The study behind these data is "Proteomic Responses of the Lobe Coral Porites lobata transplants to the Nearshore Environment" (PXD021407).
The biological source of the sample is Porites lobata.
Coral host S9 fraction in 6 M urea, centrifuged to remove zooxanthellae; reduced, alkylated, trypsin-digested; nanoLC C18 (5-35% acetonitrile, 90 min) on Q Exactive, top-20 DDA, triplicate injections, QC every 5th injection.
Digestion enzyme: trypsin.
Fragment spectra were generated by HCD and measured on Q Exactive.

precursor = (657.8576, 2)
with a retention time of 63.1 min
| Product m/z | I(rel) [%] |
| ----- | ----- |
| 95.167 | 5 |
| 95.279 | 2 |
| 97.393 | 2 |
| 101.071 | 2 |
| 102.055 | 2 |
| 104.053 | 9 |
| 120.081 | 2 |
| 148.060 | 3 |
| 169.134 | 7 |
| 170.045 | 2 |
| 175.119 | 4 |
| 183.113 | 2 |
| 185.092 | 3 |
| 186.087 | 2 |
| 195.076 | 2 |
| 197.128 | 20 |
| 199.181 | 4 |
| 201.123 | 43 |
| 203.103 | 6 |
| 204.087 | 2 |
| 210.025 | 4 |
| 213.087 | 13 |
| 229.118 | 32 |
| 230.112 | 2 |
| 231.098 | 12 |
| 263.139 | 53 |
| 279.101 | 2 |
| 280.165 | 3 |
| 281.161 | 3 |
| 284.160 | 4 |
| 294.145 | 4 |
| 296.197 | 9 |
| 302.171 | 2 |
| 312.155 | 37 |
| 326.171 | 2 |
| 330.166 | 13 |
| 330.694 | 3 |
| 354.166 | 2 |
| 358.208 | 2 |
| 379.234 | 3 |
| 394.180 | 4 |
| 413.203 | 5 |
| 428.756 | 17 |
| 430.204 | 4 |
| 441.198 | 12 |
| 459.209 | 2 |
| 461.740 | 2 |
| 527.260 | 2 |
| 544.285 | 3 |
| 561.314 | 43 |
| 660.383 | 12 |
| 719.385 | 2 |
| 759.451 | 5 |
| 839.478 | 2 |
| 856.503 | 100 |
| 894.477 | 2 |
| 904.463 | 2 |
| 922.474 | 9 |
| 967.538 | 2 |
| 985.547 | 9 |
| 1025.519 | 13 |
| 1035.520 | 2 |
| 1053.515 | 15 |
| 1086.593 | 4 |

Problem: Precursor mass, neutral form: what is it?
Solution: Evaluating 2 × (m/z − 1.00728) gives 1313.701 Da.

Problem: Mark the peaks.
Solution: y1 (175.119), y5 (561.314), y6 (660.383), y6++ (330.694), y7 (759.451), y8 (856.503), y8++ (428.756), y9 (985.547), y10 (1086.593), b2 (229.118), b3 (330.166), b4 (459.209), y5-NH3 (544.285), y8-NH3 (839.478), y9-H2O (967.538), b3-H2O (312.155), b4-H2O (441.198), a2 (201.123), a3 (302.171), internal-PV-CO (169.134), internal-PV (197.128), internal-TE-CO (203.103), internal-TE-H2O (213.087), internal-TE (231.098), internal-PVV (296.197), internal-EPV (326.171), imm E (102.055), imm F (120.081)

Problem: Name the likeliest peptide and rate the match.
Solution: DLTEPVVPFAAR [very high, 99%]

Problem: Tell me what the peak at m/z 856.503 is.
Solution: The ion at m/z 856.503 is y8, corresponding to the last 8 residues (PVVPFAAR), charge 1+.

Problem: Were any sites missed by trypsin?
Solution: Missed cleavages: none.

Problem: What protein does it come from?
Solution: Tyrosinase copper-binding domain-containing protein (PLOB_00027709, A0ABN8NRX3), residues 593 to 604.